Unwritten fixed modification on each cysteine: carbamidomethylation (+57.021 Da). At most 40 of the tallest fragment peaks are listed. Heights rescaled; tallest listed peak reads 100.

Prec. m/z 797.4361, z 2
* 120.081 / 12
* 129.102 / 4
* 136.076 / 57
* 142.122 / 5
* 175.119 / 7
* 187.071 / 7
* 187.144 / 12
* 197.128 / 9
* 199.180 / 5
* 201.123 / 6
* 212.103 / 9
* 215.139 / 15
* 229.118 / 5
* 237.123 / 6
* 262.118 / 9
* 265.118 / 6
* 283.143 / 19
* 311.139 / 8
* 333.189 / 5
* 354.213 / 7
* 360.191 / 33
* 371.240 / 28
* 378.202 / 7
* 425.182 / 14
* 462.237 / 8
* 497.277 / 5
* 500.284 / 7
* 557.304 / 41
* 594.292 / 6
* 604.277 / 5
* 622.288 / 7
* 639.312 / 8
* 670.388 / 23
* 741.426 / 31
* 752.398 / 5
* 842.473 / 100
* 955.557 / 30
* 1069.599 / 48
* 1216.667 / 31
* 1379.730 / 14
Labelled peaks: y1 = 175.119, y3 = 371.240, y4 = 500.284, y5 = 557.304, y6 = 670.388, y7 = 741.426, y8 = 842.473, y9 = 955.557, y10 = 1069.599, y11 = 1216.667, y12 = 1379.730, b2 = 215.139, b3 = 378.202, b5 = 639.312, b6 = 752.398, y3-NH3 = 354.213, b2-H2O = 197.128, b3-H2O = 360.191, b5-NH3 = 622.288, a2 = 187.144, internal GE = 187.071, internal TY-CO = 237.123, internal FN = 262.118, internal TY = 265.118, internal YF-CO = 283.143, internal YF = 311.139, internal YFN = 425.182, imm. F = 120.081, imm. Y = 136.076
Assignment: LTYFNITALGEPVR
Match confidence: 99%
Competing matches: nothing close
Molecular formula: C74H116N18O21
Theoretical neutral mass: 1592.8562 Da
Precursor error: +0.9 ppm
Explained intensity: 91%
Backbone bonds with an ion: 11 of 13
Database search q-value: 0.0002
Organism: Psylliodes chrysocephalus

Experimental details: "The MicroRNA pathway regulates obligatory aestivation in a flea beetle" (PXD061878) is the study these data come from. Sample organism: Psylliodes chrysocephalus. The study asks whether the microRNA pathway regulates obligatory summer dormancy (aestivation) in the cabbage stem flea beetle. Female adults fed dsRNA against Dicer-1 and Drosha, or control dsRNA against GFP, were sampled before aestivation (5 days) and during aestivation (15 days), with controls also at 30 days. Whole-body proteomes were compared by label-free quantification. Conditions of this sample: material: whole body, adult females (pool of 4). Enzyme: trypsin. Acquisition: HCD on Q Exactive.